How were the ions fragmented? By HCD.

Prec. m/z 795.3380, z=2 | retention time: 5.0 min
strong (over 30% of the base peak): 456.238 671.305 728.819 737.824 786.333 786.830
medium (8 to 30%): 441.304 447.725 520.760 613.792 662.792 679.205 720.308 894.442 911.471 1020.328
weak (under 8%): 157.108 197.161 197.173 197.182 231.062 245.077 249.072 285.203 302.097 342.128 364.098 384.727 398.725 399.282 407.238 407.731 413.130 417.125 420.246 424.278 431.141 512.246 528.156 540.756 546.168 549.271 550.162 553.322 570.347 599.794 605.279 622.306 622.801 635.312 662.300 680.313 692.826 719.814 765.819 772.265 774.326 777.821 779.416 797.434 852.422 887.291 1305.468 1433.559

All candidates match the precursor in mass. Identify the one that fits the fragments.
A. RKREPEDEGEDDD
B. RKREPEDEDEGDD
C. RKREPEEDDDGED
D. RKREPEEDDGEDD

Answer: A
Ion types: b and y; matched: 18 for A, 15 for B, 10 for C and 12 for D.

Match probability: 99%
Peak identities:
* 249.07 = y2+ +DD
* 364.10 = y3+ +D
* 550.16 = y5+ +GE
* 679.21 = y6+ +E
* 1020.33 = y9+ +PED
* 1305.47 = y11+ +RE
* 1433.56 = y12+ +K
* 285.20 = b2+ +RK
* 441.30 = b3+ +R
* 570.35 = b4+ +E
* 398.73 = b6++ +PE
* 911.47 = b7+ +D
* 456.24 = b7++
* 520.76 = b8++ +E
* 549.27 = b9++ +G
* 613.79 = b10++ +E
* 671.31 = b11++ +D
* 728.82 = b12++ +D
* 231.06 = y2-H2O+
* 424.28 = b3-NH3+
* 553.32 = b4-NH3+
* 779.42 = b6-NH3+
* 894.44 = b7-NH3+
* 447.73 = b7-NH3++
* 512.25 = b8-NH3++
* 540.76 = b9-NH3++
* 605.28 = b10-NH3++
* 662.30 = b11-H2O++
* 662.79 = b11-NH3++
* 719.81 = b12-H2O++
* 720.31 = b12-NH3++
* 786.33 = parent-H2O++
* 786.83 = parent-NH3++
* 245.08 = int ED
* 302.10 = int DEG
* 342.13 = int PED
* 417.13 = int GEDD
* 431.14 = int EDEG